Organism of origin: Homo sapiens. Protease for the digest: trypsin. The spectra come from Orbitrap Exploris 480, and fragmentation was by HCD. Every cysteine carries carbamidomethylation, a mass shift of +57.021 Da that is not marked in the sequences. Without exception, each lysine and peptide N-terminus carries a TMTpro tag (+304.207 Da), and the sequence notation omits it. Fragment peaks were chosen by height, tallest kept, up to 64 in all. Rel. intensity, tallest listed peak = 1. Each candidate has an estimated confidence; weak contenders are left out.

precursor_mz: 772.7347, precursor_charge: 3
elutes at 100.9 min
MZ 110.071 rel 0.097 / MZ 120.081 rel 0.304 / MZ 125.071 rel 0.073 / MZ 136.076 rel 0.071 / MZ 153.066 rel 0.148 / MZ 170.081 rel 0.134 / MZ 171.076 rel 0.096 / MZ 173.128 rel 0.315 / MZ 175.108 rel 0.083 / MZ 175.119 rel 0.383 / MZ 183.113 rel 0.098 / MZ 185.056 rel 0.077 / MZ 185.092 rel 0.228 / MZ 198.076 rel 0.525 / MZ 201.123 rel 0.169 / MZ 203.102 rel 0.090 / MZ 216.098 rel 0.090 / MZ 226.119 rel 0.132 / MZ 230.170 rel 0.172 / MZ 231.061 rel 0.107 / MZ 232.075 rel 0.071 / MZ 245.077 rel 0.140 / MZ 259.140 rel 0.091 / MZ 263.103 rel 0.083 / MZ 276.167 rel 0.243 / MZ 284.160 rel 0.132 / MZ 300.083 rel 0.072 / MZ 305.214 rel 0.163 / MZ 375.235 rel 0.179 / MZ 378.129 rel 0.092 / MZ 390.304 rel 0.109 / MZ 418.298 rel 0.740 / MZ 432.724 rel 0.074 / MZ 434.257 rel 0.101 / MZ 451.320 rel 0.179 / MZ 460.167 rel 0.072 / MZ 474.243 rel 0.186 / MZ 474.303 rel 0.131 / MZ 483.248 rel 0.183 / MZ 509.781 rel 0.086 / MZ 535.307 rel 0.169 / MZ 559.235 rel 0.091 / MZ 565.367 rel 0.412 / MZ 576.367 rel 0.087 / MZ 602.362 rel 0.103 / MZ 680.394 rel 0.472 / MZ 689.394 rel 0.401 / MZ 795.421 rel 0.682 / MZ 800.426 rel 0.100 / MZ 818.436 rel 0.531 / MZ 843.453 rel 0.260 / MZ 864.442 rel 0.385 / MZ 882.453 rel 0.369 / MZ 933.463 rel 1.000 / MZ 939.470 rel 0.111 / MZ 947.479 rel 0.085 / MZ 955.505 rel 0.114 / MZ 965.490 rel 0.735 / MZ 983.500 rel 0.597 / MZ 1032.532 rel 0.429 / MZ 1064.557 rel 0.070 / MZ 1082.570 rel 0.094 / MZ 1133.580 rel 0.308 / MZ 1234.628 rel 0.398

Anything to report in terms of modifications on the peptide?
The answer is no.

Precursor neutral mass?
Taking the proton mass 1.00728 off the m/z and then multiplying by 3 gives 2315.182 Da.

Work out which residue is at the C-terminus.
R, that is, arginine.

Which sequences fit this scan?
LFDDSTVTTVDESQVVTR 99%

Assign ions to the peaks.
120.081 immonium F | 173.128 internal TV-CO | 175.108 internal TT-CO | 175.119 y1 | 183.113 internal TV-H2O | 185.092 internal TT-H2O | 201.123 internal TV | 203.102 internal TT | 216.098 internal SQ | 231.061 internal DD | 245.077 internal DE | 259.140 y2-NH3 | 263.103 internal FD | 276.167 y2 | 305.214 intact tag | 375.235 y3 | 378.129 internal FDD | 390.304 a1 | 418.298 b1 | 460.167 internal DESQ | 474.303 y4 | 565.367 b2 | 602.362 y5 | 680.394 b3 | 689.394 y6 | 795.421 b4 | 800.426 y7-H2O | 818.436 y7 | 864.442 b5-H2O | 882.453 b5 | 933.463 y8 | 955.505 a6 | 965.490 b6-H2O | 983.500 b6 | 1032.532 y9 | 1064.557 b7-H2O | 1082.570 b7 | 1133.580 y10 | 1234.628 y11